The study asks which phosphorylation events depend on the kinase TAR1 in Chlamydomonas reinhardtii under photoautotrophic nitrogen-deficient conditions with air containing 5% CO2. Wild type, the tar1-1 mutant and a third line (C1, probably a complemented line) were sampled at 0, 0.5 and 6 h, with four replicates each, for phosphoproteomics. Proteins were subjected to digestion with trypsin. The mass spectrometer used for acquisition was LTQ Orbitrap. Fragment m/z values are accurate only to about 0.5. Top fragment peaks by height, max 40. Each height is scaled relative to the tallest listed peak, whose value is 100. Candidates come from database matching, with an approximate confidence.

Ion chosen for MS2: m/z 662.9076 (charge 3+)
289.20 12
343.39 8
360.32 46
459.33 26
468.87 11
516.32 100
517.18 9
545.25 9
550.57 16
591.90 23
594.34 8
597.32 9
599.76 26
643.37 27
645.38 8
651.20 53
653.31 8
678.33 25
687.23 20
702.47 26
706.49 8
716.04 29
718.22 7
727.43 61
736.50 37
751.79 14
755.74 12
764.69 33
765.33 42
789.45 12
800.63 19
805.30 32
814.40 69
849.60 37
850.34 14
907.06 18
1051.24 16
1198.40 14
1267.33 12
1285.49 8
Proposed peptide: HETSS[Phospho]M[Oxidation]S[Phospho]DFSWGVANR (outside chance); else HETS[Phospho]SM[Oxidation]S[Phospho]DFSWGVANR (outside chance); else HET[Phospho]SSM[Oxidation]S[Phospho]DFSWGVANR (outside chance)
The doubt is over which residue is modified.
Neutral mass: 1985.701 Da
Annotation (first sequence): 289.20 [y2] | 360.32 [y3] | 459.33 [y4] | 468.87 [y8++ or b7++] | 516.32 [y5] | 517.18 [y5 iso1] | 594.34 [b10-H3PO4++] | 599.76 [b9++] | 643.37 [b10++] | 687.23 [b11-H3PO4++] | 702.47 [y6] | 716.04 [b12-H3PO4++] | 718.22 [y12-H3PO4++] | 727.43 [b11-H2O++] | 736.50 [b11++] | 755.74 [b12-H2O++] | 764.69 [b12++] | 789.45 [y7] | 805.30 [b13-H2O++] | 814.40 [b13++] | 849.60 [b14++] | 907.06 [b15++] | 1051.24 [b8] | 1198.40 [b9] | 1267.33 [b10-H2O] | 1285.49 [b10]